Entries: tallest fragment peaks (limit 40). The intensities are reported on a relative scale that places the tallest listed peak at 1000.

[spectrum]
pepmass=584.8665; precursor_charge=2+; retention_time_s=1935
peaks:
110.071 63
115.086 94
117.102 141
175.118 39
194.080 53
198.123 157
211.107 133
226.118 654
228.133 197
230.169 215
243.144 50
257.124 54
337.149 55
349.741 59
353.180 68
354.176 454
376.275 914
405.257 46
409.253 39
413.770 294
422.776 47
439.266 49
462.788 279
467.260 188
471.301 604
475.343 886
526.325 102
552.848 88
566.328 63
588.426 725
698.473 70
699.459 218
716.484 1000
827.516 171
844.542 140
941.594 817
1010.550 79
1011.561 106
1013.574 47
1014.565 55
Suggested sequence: VQPQQLVK[TMT6plex], 99%
Modified residues: a TMT 6/10/11-plex tag on K8
Calculated mass: 1167.7178 Da
Mass error: +0.5 ppm
Intensity explained: 84%
Backbone bonds with an ion: 6 of 7
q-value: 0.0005
Protein match: Inter-alpha-trypsin inhibitor heavy chain 4 (ITIH4, A0ABI7XZM6)
Protein positions: 218-225
Protein's organism: Felis catus
Order not shown by the fragments: V1-Q2
Peak assignments: int. QP-CO 198.123, b2-NH3 211.107, int. QP 226.118, b2 228.133, cleaved tag 230.169, int. QQ 257.124, int. QPQ 354.176, y1 376.275, y5++ 422.776, y6-NH3++ 462.788, int. PQQL 467.260, y6++ 471.301, y2 475.343, int. PQQLV 566.328, y3 588.426, y4-H2O 698.473, y4-NH3 699.459, y4 716.484, y5-NH3 827.516, y5 844.542, y6 941.594

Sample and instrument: The biological material was derived from Felis catus. The sample: material: kidney cortex. For digestion, trypsin was used. MS used: Orbitrap Fusion Lumos.